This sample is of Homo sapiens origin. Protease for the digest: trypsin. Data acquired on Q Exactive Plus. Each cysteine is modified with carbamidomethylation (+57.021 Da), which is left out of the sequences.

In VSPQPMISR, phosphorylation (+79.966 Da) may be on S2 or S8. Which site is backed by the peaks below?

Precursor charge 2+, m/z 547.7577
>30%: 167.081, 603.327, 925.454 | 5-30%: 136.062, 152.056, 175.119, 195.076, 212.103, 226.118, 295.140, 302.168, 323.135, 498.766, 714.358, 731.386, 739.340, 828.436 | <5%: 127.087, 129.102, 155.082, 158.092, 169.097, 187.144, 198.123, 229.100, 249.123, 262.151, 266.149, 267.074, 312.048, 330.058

Looking at y5 at 603.327, y6 at 731.386 and y7 at 828.436, the match is with S2, not with S8. The site turns out to be S2: VS[Phospho]PQPMISR.

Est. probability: 0.99
Assignments: y1-NH3 158.09; b2-H3PO4 169.10; y1 175.12; internal PQ-CO 198.12; internal PQ 226.12; internal PM 229.10; y2 262.15; b3-H3PO4 266.15; b2 267.07; y5++ 302.17; parent-H3PO4++ 498.77; y5 603.33; y6-NH3 714.36; y6 731.39; y7 828.44